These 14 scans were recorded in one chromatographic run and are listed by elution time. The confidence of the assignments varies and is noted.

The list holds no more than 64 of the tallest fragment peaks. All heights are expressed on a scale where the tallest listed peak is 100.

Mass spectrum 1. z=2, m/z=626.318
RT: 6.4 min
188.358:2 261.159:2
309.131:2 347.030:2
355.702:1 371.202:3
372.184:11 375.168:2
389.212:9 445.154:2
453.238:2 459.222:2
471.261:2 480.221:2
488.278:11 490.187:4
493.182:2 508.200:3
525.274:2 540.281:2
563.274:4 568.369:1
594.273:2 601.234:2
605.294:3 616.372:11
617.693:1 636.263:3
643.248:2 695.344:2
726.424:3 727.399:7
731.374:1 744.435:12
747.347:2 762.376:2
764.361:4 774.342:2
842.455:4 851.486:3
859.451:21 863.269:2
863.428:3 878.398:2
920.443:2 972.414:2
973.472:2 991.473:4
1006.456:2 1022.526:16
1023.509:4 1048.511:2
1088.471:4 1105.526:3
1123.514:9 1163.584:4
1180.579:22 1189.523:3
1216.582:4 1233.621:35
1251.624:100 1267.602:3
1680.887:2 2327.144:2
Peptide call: AGTYDQKVQGGK (0.99)
Elemental formula: C53H86N16O19
Bond coverage: 10 of 11
Taxon: Mus musculus
Measured neutral mass: 1250.621 Da
Annotated peaks:
188.358:2 [?] 261.159:2 [y3]
309.131:2 [?] 347.030:2 [?]
355.702:1 [?] 371.202:3 [y4-H2O]
372.184:11 [y4-NH3] 375.168:2 [b4-H2O]
389.212:9 [y4] 445.154:2 [?]
453.238:2 [?] 459.222:2 [?]
471.261:2 [y5-NH3] 480.221:2 [?]
488.278:11 [y5] 490.187:4 [b5-H2O]
493.182:2 [?] 508.200:3 [b5]
525.274:2 [?] 540.281:2 [?]
563.274:4 [?] 568.369:1 [?]
594.273:2 [?] 601.234:2 [?]
605.294:3 [?] 616.372:11 [y6]
617.693:1 [?] 636.263:3 [b6]
643.248:2 [?] 695.344:2 [?]
726.424:3 [?] 727.399:7 [y7-NH3]
731.374:1 [?] 744.435:12 [y7]
747.347:2 [?] 762.376:2 [?]
764.361:4 [b7] 774.342:2 [?]
842.455:4 [?] 851.486:3 [?]
859.451:21 [y8] 863.269:2 [?]
863.428:3 [b8] 878.398:2 [?]
920.443:2 [?] 972.414:2 [?]
973.472:2 [b9-H2O] 991.473:4 [b9]
1006.456:2 [?] 1022.526:16 [y9]
1023.509:4 [?] 1048.511:2 [b10]
1088.471:4 [?] 1105.526:3 [b11]
1123.514:9 [?] 1163.584:4 [y11-NH3]
1180.579:22 [y11] 1189.523:3 [?]
1216.582:4 [?] 1233.621:35 [?]
1251.624:100 [precursor] 1267.602:3 [?]
1680.887:2 [?] 2327.144:2 [?]

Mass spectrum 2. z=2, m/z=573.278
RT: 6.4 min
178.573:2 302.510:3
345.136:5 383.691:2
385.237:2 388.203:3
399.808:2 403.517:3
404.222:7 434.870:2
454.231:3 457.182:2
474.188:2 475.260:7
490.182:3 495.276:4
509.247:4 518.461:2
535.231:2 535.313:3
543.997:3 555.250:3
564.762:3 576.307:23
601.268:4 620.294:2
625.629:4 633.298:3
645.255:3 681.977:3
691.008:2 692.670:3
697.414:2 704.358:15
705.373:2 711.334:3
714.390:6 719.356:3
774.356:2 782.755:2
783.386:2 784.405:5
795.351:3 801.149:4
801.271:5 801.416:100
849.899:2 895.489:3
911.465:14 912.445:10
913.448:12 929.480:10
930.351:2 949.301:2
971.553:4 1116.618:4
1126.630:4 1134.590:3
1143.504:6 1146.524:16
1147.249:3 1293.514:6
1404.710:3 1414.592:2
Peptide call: SEQPQTAAARS (0.99)
Elemental formula: C45H76N16O19
Bond coverage: 6 of 10
Taxon: Mus musculus
Measured neutral mass: 1144.541 Da
Annotated peaks:
178.573:2 [?] 302.510:3 [?]
345.136:5 [b3] 383.691:2 [?]
385.237:2 [?] 388.203:3 [?]
399.808:2 [?] 403.517:3 [?]
404.222:7 [y4] 434.870:2 [?]
454.231:3 [?] 457.182:2 [?]
474.188:2 [?] 475.260:7 [y5]
490.182:3 [?] 495.276:4 [?]
509.247:4 [?] 518.461:2 [?]
535.231:2 [?] 535.313:3 [?]
543.997:3 [?] 555.250:3 [?]
564.762:3 [precursor-NH3++] 576.307:23 [y6]
601.268:4 [?] 620.294:2 [?]
625.629:4 [?] 633.298:3 [?]
645.255:3 [?] 681.977:3 [?]
691.008:2 [?] 692.670:3 [?]
697.414:2 [?] 704.358:15 [y7]
705.373:2 [?] 711.334:3 [?]
714.390:6 [?] 719.356:3 [?]
774.356:2 [?] 782.755:2 [?]
783.386:2 [?] 784.405:5 [?]
795.351:3 [b8-H2O] 801.149:4 [?]
801.271:5 [?] 801.416:100 [y8]
849.899:2 [?] 895.489:3 [?]
911.465:14 [y9-H2O] 912.445:10 [y9-NH3]
913.448:12 [?] 929.480:10 [y9]
930.351:2 [?] 949.301:2 [?]
971.553:4 [?] 1116.618:4 [?]
1126.630:4 [?] 1134.590:3 [?]
1143.504:6 [?] 1146.524:16 [?]
1147.249:3 [?] 1293.514:6 [?]
1404.710:3 [?] 1414.592:2 [?]

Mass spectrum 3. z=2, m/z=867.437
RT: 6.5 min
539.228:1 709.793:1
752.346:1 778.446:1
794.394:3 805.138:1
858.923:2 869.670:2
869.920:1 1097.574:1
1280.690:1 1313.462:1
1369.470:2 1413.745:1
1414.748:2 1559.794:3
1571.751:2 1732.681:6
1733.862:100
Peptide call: SSPEHVNRPINGNGKQ (0.60)
Measured neutral mass: 1732.859 Da
Annotated peaks:
539.228:1 [?] 709.793:1 [?]
752.346:1 [?] 778.446:1 [?]
794.394:3 [b15++] 805.138:1 [?]
858.923:2 [precursor-NH3++] 869.670:2 [?]
869.920:1 [?] 1097.574:1 [y10]
1280.690:1 [?] 1313.462:1 [?]
1369.470:2 [?] 1413.745:1 [?]
1414.748:2 [?] 1559.794:3 [y14]
1571.751:2 [?] 1732.681:6 [?]
1733.862:100 [precursor]

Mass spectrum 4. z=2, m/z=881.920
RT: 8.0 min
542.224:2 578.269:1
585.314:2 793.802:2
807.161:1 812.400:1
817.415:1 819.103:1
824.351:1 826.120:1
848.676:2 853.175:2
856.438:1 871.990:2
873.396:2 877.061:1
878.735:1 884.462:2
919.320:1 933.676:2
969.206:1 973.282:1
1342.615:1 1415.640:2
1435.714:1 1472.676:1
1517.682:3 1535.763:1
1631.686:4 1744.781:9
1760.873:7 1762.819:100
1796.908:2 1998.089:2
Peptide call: [Acetyl]-ADRKANGGGASASSSGTNL (0.60)
Measured neutral mass: 1761.825 Da
Annotated peaks:
542.224:2 [?] 578.269:1 [y6]
585.314:2 [?] 793.802:2 [?]
807.161:1 [?] 812.400:1 [b8]
817.415:1 [?] 819.103:1 [?]
824.351:1 [?] 826.120:1 [?]
848.676:2 [?] 853.175:2 [?]
856.438:1 [?] 871.990:2 [?]
873.396:2 [precursor-NH3++] 877.061:1 [?]
878.735:1 [?] 884.462:2 [?]
919.320:1 [?] 933.676:2 [?]
969.206:1 [?] 973.282:1 [?]
1342.615:1 [b15-NH3] 1415.640:2 [?]
1435.714:1 [?] 1472.676:1 [?]
1517.682:3 [b17] 1535.763:1 [?]
1631.686:4 [?] 1744.781:9 [?]
1760.873:7 [?] 1762.819:100 [?]
1796.908:2 [?] 1998.089:2 [?]

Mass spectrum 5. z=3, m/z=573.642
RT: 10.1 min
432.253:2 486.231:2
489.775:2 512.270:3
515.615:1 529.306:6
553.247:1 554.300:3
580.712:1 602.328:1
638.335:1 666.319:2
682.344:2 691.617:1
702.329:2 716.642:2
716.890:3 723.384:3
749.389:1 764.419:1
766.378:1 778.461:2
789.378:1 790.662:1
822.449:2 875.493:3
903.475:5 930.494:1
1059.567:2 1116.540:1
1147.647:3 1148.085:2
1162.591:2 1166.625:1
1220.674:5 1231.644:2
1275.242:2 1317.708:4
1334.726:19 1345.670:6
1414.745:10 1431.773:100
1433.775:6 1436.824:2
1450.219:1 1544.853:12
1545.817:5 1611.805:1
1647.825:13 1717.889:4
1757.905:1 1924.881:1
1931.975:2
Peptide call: ACLPNLERVGHPKER (0.99)
Elemental formula: C73H123N25O21S
Bond coverage: 10 of 14
Taxon: Mus musculus
Measured neutral mass: 1717.904 Da
Annotated peaks:
432.253:2 [y3] 486.231:2 [?]
489.775:2 [y8++] 512.270:3 [?]
515.615:1 [?] 529.306:6 [y4]
553.247:1 [?] 554.300:3 [y9++]
580.712:1 [?] 602.328:1 [y10-NH3++]
638.335:1 [?] 666.319:2 [?]
682.344:2 [?] 691.617:1 [?]
702.329:2 [?] 716.642:2 [?]
716.890:3 [?] 723.384:3 [y6]
749.389:1 [?] 764.419:1 [y13-NH3++]
766.378:1 [?] 778.461:2 [?]
789.378:1 [?] 790.662:1 [?]
822.449:2 [y7] 875.493:3 [?]
903.475:5 [?] 930.494:1 [?]
1059.567:2 [?] 1116.540:1 [?]
1147.647:3 [?] 1148.085:2 [?]
1162.591:2 [?] 1166.625:1 [?]
1220.674:5 [y10] 1231.644:2 [?]
1275.242:2 [?] 1317.708:4 [?]
1334.726:19 [y11] 1345.670:6 [?]
1414.745:10 [y12-NH3] 1431.773:100 [y12]
1433.775:6 [?] 1436.824:2 [?]
1450.219:1 [?] 1544.853:12 [y13]
1545.817:5 [?] 1611.805:1 [?]
1647.825:13 [?] 1717.889:4 [?]
1757.905:1 [?] 1924.881:1 [?]
1931.975:2 [?]

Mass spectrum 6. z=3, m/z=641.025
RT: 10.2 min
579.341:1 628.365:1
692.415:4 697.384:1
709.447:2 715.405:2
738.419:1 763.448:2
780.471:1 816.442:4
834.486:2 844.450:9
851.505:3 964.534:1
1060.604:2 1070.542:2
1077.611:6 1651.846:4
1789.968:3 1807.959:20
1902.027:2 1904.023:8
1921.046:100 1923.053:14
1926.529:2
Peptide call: RILTGSSEPEAAPAPRRL (0.90)
Elemental formula: C82H141N27O26
Bond coverage: 8 of 17
Taxon: Mus musculus
Measured neutral mass: 1920.053 Da
Annotated peaks:
579.341:1 [?] 628.365:1 [b6]
692.415:4 [y6-NH3] 697.384:1 [b7-H2O]
709.447:2 [y6] 715.405:2 [b7]
738.419:1 [?] 763.448:2 [y7-NH3]
780.471:1 [y7] 816.442:4 [?]
834.486:2 [y8-NH3] 844.450:9 [b8]
851.505:3 [y8] 964.534:1 [?]
1060.604:2 [y10-NH3] 1070.542:2 [b10]
1077.611:6 [y10] 1651.846:4 [y16]
1789.968:3 [b17] 1807.959:20 [?]
1902.027:2 [?] 1904.023:8 [?]
1921.046:100 [precursor] 1923.053:14 [?]
1926.529:2 [?]

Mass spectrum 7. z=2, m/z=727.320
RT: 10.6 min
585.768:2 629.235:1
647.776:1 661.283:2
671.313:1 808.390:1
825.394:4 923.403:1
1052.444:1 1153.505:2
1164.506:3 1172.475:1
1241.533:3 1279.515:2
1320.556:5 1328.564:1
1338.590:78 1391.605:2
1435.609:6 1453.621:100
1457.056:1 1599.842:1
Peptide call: DPATEDTFRMDR (0.90)
Elemental formula: C59H92N18O23S
Bond coverage: 6 of 11
Taxon: Mus musculus
Measured neutral mass: 1452.625 Da
Annotated peaks:
585.768:2 [y9++] 629.235:1 [b6]
647.776:1 [?] 661.283:2 [y11-NH3++]
671.313:1 [?] 808.390:1 [y6-NH3]
825.394:4 [y6] 923.403:1 [y7-NH3]
1052.444:1 [y8-NH3] 1153.505:2 [y9-NH3]
1164.506:3 [b10] 1172.475:1 [?]
1241.533:3 [y10] 1279.515:2 [b11]
1320.556:5 [?] 1328.564:1 [?]
1338.590:78 [y11] 1391.605:2 [?]
1435.609:6 [?] 1453.621:100 [precursor]
1457.056:1 [?] 1599.842:1 [?]

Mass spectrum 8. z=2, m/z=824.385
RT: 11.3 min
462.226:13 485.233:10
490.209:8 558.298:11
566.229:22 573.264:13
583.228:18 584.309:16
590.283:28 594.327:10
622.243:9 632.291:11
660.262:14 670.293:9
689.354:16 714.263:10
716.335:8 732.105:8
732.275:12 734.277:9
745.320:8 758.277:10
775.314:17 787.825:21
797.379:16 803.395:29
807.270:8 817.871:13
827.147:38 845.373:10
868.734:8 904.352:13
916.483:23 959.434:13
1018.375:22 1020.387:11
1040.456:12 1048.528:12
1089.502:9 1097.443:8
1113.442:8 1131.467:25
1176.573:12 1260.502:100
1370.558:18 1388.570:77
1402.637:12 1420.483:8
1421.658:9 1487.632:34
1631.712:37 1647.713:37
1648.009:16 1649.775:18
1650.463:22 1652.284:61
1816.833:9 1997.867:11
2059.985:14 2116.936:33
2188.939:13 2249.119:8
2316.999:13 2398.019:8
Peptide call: EVDEQMLNVQNKNS (0.90)
Elemental formula: C66H110N20O27S
Bond coverage: 5 of 13
Measured neutral mass: 1646.755 Da
Annotated peaks:
462.226:13 [y4] 485.233:10 [?]
490.209:8 [?] 558.298:11 [?]
566.229:22 [?] 573.264:13 [y5-NH3]
583.228:18 [b5-H2O] 584.309:16 [?]
590.283:28 [y5] 594.327:10 [?]
622.243:9 [?] 632.291:11 [?]
660.262:14 [?] 670.293:9 [?]
689.354:16 [y6] 714.263:10 [b6-H2O]
716.335:8 [?] 732.105:8 [?]
732.275:12 [b6] 734.277:9 [?]
745.320:8 [?] 758.277:10 [?]
775.314:17 [?] 787.825:21 [?]
797.379:16 [?] 803.395:29 [y7]
807.270:8 [?] 817.871:13 [?]
827.147:38 [?] 845.373:10 [b7]
868.734:8 [?] 904.352:13 [?]
916.483:23 [y8] 959.434:13 [?]
1018.375:22 [?] 1020.387:11 [?]
1040.456:12 [b9-H2O] 1048.528:12 [?]
1089.502:9 [?] 1097.443:8 [?]
1113.442:8 [?] 1131.467:25 [?]
1176.573:12 [?] 1260.502:100 [?]
1370.558:18 [?] 1388.570:77 [?]
1402.637:12 [y12-NH3] 1420.483:8 [?]
1421.658:9 [?] 1487.632:34 [?]
1631.712:37 [?] 1647.713:37 [?]
1648.009:16 [?] 1649.775:18 [?]
1650.463:22 [?] 1652.284:61 [?]
1816.833:9 [?] 1997.867:11 [?]
2059.985:14 [?] 2116.936:33 [?]
2188.939:13 [?] 2249.119:8 [?]
2316.999:13 [?] 2398.019:8 [?]

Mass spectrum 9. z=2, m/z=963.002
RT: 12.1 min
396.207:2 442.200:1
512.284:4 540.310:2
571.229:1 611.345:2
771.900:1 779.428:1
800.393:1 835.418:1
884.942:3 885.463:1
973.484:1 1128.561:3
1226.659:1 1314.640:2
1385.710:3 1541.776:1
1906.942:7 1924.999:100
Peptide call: GVVQGVASVAEKTKEQASH (0.90)
Elemental formula: C81H137N25O29
Bond coverage: 10 of 18
Taxon: Mus musculus
Measured neutral mass: 1923.989 Da
Annotated peaks:
396.207:2 [?] 442.200:1 [y4]
512.284:4 [?] 540.310:2 [b6]
571.229:1 [?] 611.345:2 [b7]
771.900:1 [?] 779.428:1 [b9-H2O]
800.393:1 [y7] 835.418:1 [y16++]
884.942:3 [y17++] 885.463:1 [b18++]
973.484:1 [?] 1128.561:3 [y10]
1226.659:1 [b13] 1314.640:2 [y12]
1385.710:3 [y13] 1541.776:1 [y15]
1906.942:7 [?] 1924.999:100 [precursor]

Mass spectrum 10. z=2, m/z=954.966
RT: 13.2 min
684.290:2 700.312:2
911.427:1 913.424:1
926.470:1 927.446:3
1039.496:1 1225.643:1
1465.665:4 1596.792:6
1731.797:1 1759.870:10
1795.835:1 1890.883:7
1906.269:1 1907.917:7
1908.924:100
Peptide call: [Acetyl]-ATSASSHLNKGIKQMYM (0.90)
Elemental formula: C81H133N23O26S2
Bond coverage: 6 of 16
Taxon: Mus musculus
Measured neutral mass: 1907.917 Da
Annotated peaks:
684.290:2 [b7] 700.312:2 [y5]
911.427:1 [b9] 913.424:1 [?]
926.470:1 [?] 927.446:3 [?]
1039.496:1 [b10] 1225.643:1 [y10]
1465.665:4 [?] 1596.792:6 [b15]
1731.797:1 [?] 1759.870:10 [b16]
1795.835:1 [?] 1890.883:7 [?]
1906.269:1 [?] 1907.917:7 [?]
1908.924:100 [precursor]

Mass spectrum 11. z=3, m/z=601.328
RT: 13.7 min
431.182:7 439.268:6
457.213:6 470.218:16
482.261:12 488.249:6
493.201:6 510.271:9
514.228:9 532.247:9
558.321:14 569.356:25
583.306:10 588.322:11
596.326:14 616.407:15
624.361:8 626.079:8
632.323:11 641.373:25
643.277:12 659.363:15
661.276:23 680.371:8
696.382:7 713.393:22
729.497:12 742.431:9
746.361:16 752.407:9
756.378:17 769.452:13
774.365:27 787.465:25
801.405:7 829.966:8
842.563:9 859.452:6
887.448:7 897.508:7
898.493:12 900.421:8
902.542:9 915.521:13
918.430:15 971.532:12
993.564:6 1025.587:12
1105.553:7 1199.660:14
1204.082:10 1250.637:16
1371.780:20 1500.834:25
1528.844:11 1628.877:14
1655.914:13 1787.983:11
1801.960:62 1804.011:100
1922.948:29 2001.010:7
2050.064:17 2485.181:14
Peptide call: [Acetyl]-MEKTELIQKAKLAEQ (0.99)
Elemental formula: C78H136N20O26S
Bond coverage: 9 of 14
Taxon: Mus musculus
Measured neutral mass: 1800.962 Da
Annotated peaks:
431.182:7 [?] 439.268:6 [?]
457.213:6 [?] 470.218:16 [?]
482.261:12 [?] 488.249:6 [?]
493.201:6 [?] 510.271:9 [?]
514.228:9 [b4-H2O] 532.247:9 [b4]
558.321:14 [?] 569.356:25 [?]
583.306:10 [?] 588.322:11 [y5]
596.326:14 [?] 616.407:15 [?]
624.361:8 [?] 626.079:8 [?]
632.323:11 [?] 641.373:25 [?]
643.277:12 [b5-H2O] 659.363:15 [y6]
661.276:23 [b5] 680.371:8 [?]
696.382:7 [?] 713.393:22 [?]
729.497:12 [?] 742.431:9 [?]
746.361:16 [?] 752.407:9 [?]
756.378:17 [?] 769.452:13 [y7-H2O]
774.365:27 [b6] 787.465:25 [y7]
801.405:7 [?] 829.966:8 [?]
842.563:9 [?] 859.452:6 [a7]
887.448:7 [b7] 897.508:7 [y8-H2O]
898.493:12 [y8-NH3] 900.421:8 [?]
902.542:9 [?] 915.521:13 [y8]
918.430:15 [?] 971.532:12 [?]
993.564:6 [?] 1025.587:12 [?]
1105.553:7 [?] 1199.660:14 [?]
1204.082:10 [?] 1250.637:16 [?]
1371.780:20 [y12] 1500.834:25 [?]
1528.844:11 [?] 1628.877:14 [?]
1655.914:13 [b14] 1787.983:11 [?]
1801.960:62 [precursor] 1804.011:100 [?]
1922.948:29 [?] 2001.010:7 [?]
2050.064:17 [?] 2485.181:14 [?]

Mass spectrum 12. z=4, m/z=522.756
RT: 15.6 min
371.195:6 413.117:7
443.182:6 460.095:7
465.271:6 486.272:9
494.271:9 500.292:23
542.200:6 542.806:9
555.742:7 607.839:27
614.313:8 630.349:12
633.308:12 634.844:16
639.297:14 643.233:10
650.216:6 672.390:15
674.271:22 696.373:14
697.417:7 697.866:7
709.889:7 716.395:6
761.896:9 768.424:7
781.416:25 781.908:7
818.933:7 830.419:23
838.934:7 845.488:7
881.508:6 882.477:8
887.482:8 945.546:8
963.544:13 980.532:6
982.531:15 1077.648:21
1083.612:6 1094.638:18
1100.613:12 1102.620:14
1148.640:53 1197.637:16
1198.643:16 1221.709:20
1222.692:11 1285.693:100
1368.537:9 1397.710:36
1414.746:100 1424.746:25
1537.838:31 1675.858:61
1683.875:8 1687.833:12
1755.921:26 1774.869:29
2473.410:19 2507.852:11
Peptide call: DEAPNFEANTTIGRIRFH (0.90)
Elemental formula: C91H138N28O29
Bond coverage: 7 of 17
Taxon: Mus musculus
Measured neutral mass: 2086.995 Da
Annotated peaks:
371.195:6 [?] 413.117:7 [?]
443.182:6 [?] 460.095:7 [?]
465.271:6 [?] 486.272:9 [?]
494.271:9 [?] 500.292:23 [y8++]
542.200:6 [?] 542.806:9 [?]
555.742:7 [?] 607.839:27 [y10++]
614.313:8 [?] 630.349:12 [?]
633.308:12 [?] 634.844:16 [y11-NH3++]
639.297:14 [?] 643.233:10 [?]
650.216:6 [?] 672.390:15 [?]
674.271:22 [b6] 696.373:14 [?]
697.417:7 [?] 697.866:7 [?]
709.889:7 [?] 716.395:6 [?]
761.896:9 [?] 768.424:7 [y6-NH3]
781.416:25 [y13++] 781.908:7 [?]
818.933:7 [?] 830.419:23 [?]
838.934:7 [?] 845.488:7 [?]
881.508:6 [y7-NH3] 882.477:8 [?]
887.482:8 [?] 945.546:8 [?]
963.544:13 [?] 980.532:6 [?]
982.531:15 [?] 1077.648:21 [?]
1083.612:6 [y9-NH3] 1094.638:18 [?]
1100.613:12 [y9] 1102.620:14 [?]
1148.640:53 [?] 1197.637:16 [y10-NH3]
1198.643:16 [y10-NH3 isotope] 1221.709:20 [?]
1222.692:11 [?] 1285.693:100 [y11]
1368.537:9 [?] 1397.710:36 [y12-NH3]
1414.746:100 [y12] 1424.746:25 [?]
1537.838:31 [?] 1675.858:61 [y14]
1683.875:8 [?] 1687.833:12 [?]
1755.921:26 [?] 1774.869:29 [?]
2473.410:19 [?] 2507.852:11 [?]

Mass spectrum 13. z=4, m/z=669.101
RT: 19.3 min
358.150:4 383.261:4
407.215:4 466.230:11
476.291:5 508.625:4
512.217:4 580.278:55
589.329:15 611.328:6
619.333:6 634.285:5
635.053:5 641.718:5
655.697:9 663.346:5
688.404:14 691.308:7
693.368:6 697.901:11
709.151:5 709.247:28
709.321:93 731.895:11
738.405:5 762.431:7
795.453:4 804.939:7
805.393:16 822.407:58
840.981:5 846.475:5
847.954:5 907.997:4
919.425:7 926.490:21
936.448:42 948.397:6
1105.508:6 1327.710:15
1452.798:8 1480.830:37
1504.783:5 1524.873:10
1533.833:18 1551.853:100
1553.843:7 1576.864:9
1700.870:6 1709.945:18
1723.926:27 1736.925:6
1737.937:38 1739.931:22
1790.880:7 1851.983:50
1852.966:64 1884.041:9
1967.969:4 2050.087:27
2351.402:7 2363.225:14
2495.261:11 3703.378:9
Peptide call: [Acetyl]-AAYKLVLIRHGESAWNLENRFSG (0.90)
Elemental formula: C121H185N35O34
Bond coverage: 8 of 22
Taxon: Mus musculus
Measured neutral mass: 2672.375 Da
Annotated peaks:
358.150:4 [?] 383.261:4 [?]
407.215:4 [?] 466.230:11 [?]
476.291:5 [?] 508.625:4 [?]
512.217:4 [?] 580.278:55 [y5]
589.329:15 [b5] 611.328:6 [?]
619.333:6 [?] 634.285:5 [?]
635.053:5 [?] 641.718:5 [?]
655.697:9 [b17+++] 663.346:5 [?]
688.404:14 [b6] 691.308:7 [y6-H2O]
693.368:6 [?] 697.901:11 [?]
709.151:5 [?] 709.247:28 [?]
709.321:93 [y6] 731.895:11 [?]
738.405:5 [?] 762.431:7 [?]
795.453:4 [?] 804.939:7 [?]
805.393:16 [y7-NH3] 822.407:58 [y7]
840.981:5 [?] 846.475:5 [?]
847.954:5 [?] 907.997:4 [?]
919.425:7 [y8-NH3] 926.490:21 [b16++]
936.448:42 [y8] 948.397:6 [?]
1105.508:6 [y9-NH3] 1327.710:15 [?]
1452.798:8 [?] 1480.830:37 [b13]
1504.783:5 [?] 1524.873:10 [?]
1533.833:18 [b14-H2O] 1551.853:100 [b14]
1553.843:7 [?] 1576.864:9 [?]
1700.870:6 [?] 1709.945:18 [a15]
1723.926:27 [?] 1736.925:6 [?]
1737.937:38 [b15] 1739.931:22 [?]
1790.880:7 [?] 1851.983:50 [b16]
1852.966:64 [?] 1884.041:9 [?]
1967.969:4 [y17-H2O] 2050.087:27 [?]
2351.402:7 [?] 2363.225:14 [?]
2495.261:11 [?] 3703.378:9 [?]

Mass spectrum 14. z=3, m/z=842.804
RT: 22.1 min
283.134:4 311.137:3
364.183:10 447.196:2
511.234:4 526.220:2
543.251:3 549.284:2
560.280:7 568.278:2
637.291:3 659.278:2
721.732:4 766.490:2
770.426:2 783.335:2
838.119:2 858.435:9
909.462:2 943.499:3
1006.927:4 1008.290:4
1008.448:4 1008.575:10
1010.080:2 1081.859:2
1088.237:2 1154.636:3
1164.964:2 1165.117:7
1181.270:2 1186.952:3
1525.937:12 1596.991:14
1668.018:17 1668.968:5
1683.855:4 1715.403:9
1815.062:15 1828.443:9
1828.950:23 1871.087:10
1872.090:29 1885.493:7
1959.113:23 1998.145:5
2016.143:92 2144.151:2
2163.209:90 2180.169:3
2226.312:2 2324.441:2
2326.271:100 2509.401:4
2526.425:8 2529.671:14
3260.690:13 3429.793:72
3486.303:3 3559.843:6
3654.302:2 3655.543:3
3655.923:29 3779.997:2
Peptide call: TVYFGSGFAAPFFIVRHQLLKK (0.90)
Elemental formula: C124H184N30O27
Bond coverage: 10 of 21
Taxon: Mus musculus
Measured neutral mass: 2525.390 Da
Annotated peaks:
283.134:4 [?] 311.137:3 [int(YF)]
364.183:10 [b3] 447.196:2 [?]
511.234:4 [?] 526.220:2 [?]
543.251:3 [?] 549.284:2 [?]
560.280:7 [?] 568.278:2 [b5]
637.291:3 [b6-H2O] 659.278:2 [?]
721.732:4 [?] 766.490:2 [y6]
770.426:2 [?] 783.335:2 [?]
838.119:2 [?] 858.435:9 [?]
909.462:2 [?] 943.499:3 [?]
1006.927:4 [?] 1008.290:4 [?]
1008.448:4 [?] 1008.575:10 [y18++]
1010.080:2 [?] 1081.859:2 [?]
1088.237:2 [?] 1154.636:3 [y20-H2O++]
1164.964:2 [?] 1165.117:7 [?]
1181.270:2 [?] 1186.952:3 [?]
1525.937:12 [y12] 1596.991:14 [y13]
1668.018:17 [y14] 1668.968:5 [?]
1683.855:4 [?] 1715.403:9 [?]
1815.062:15 [y15] 1828.443:9 [?]
1828.950:23 [?] 1871.087:10 [?]
1872.090:29 [y16] 1885.493:7 [?]
1959.113:23 [y17] 1998.145:5 [y18-H2O]
2016.143:92 [y18] 2144.151:2 [?]
2163.209:90 [y19] 2180.169:3 [?]
2226.312:2 [?] 2324.441:2 [?]
2326.271:100 [y20] 2509.401:4 [?]
2526.425:8 [?] 2529.671:14 [?]
3260.690:13 [?] 3429.793:72 [?]
3486.303:3 [?] 3559.843:6 [?]
3654.302:2 [?] 3655.543:3 [?]
3655.923:29 [?] 3779.997:2 [?]

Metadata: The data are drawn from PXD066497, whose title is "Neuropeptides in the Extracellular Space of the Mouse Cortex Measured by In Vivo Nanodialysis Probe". Biological source: Mus musculus. Neuropeptides in the extracellular space of mouse primary somatosensory cortex were sampled in vivo with a membrane-free silicon nanodialysis probe and analysed by LC-MS (DDA-PASEF discovery, PRM-PASEF targeted). Somatosensory cortex tissue extracts were analysed by DDA to build a spectral library and to compare peptides with local mRNA expression. Dialysate: collected in capillaries, C18 ZipTip cleanup. Tissue: three-step extraction (water, acidified acetone, 0.25% formic acid). nanoElute C18 column (75 µm x 150 mm), 0.1% formic acid/acetonitrile gradient, timsTOF Pro, DDA-PASEF or PRM-PASEF. The workflow contained no protease digestion step. Acquisition was done on timsTOF Pro.